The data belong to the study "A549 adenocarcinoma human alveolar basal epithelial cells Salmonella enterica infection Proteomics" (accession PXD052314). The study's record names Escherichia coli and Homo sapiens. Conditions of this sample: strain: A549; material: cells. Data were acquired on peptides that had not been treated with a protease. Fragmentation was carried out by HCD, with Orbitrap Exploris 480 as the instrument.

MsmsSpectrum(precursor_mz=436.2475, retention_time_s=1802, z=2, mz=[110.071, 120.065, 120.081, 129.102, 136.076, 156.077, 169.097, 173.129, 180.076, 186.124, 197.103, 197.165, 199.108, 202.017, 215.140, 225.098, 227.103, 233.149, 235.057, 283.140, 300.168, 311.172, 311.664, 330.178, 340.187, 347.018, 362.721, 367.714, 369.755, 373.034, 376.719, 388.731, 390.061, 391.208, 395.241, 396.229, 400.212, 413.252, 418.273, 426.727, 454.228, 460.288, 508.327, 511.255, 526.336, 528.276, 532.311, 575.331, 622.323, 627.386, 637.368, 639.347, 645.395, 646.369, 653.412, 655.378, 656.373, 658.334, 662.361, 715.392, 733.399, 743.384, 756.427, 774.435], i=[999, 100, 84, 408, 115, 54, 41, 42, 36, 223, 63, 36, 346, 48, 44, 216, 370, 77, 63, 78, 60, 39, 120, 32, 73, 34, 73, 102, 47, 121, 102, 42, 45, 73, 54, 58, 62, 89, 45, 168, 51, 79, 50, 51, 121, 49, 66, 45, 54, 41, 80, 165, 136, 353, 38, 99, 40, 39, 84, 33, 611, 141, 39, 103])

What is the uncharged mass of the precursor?
Neutral mass = 2 × (m/z − 1.00728) = 870.480 Da.

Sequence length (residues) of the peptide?
Peptide length = 8 residues.

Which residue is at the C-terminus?
T (threonine).

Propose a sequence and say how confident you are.
1. PELNGKLT 0.99

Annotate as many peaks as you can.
{"y1": 120.065, "a2": 199.108, "y2-18": 215.140, "b2": 227.103, "y2": 233.149, "internal-NGK": 300.168, "b6-18^2": 311.172, "b6-17^2": 311.664, "b3": 340.187, "b7-18^2": 367.714, "b7^2": 376.719, "internal-LNGK": 413.252, "b4": 454.228, "b5": 511.255, "y5": 532.311, "b6-17": 622.323, "y6-18": 627.386, "b6": 639.347, "y6": 645.395, "y7-18": 756.427, "y7": 774.435}

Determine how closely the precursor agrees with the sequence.
By calculation the m/z is 436.2478, which means an error of -0.7 ppm.

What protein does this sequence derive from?
Glyceraldehyde-3-phosphate dehydrogenase (GAPDH, P04406, Homo sapiens), residues 222 to 229 (not unique: other genes encoding it, 1).

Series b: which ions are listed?
b2, b3, b4, b5, b6 and b7.